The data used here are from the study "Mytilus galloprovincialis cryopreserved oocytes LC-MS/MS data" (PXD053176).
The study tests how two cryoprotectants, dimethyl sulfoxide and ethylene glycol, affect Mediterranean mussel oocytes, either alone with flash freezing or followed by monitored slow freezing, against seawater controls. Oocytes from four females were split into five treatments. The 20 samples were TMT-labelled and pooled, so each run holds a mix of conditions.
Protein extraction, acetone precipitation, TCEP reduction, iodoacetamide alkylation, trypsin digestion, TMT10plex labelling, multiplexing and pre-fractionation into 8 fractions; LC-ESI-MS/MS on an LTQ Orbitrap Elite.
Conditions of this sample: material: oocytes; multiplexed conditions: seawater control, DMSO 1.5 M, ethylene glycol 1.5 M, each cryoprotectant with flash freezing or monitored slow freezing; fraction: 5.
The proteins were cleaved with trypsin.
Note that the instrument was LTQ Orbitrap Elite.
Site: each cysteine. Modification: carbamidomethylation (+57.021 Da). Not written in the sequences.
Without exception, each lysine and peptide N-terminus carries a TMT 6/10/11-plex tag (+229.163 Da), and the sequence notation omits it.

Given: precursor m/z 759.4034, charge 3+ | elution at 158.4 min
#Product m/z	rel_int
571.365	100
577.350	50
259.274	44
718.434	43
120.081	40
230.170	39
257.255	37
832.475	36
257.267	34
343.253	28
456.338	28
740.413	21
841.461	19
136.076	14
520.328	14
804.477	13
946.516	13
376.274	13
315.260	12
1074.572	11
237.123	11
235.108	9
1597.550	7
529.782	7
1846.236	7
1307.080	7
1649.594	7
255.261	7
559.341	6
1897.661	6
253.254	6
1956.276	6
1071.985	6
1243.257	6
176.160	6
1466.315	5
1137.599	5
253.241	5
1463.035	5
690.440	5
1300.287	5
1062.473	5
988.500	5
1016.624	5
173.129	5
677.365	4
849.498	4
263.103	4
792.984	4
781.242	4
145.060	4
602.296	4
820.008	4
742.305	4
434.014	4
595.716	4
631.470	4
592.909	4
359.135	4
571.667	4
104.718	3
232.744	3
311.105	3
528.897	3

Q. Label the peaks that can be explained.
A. 120.081: Imm-F, 136.076: Imm-Y, 145.060: internal-GS, 230.170: whole tag, 235.108: internal-DF-CO, 263.103: internal-DF, 315.260: a1, 343.253: b1, 376.274: y1, 456.338: b2, 520.328: y3, 559.341: y4-H2O, 571.365: b3, 577.350: y4, 690.440: a4, 718.434: b4, 740.413: y5, 804.477: a5, 832.475: b5, 841.461: y6, 946.516: b6, 1074.572: b7

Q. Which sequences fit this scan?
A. LIDFNNQFDVTYGGSK
How sure: 99%

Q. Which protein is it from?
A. Vitellinogen open beta-sheet domain-containing protein (MGAL_10B011716, A0A8B6HL13), residues 2372 to 2387; the same sequence is also encoded elsewhere (other genes: 1).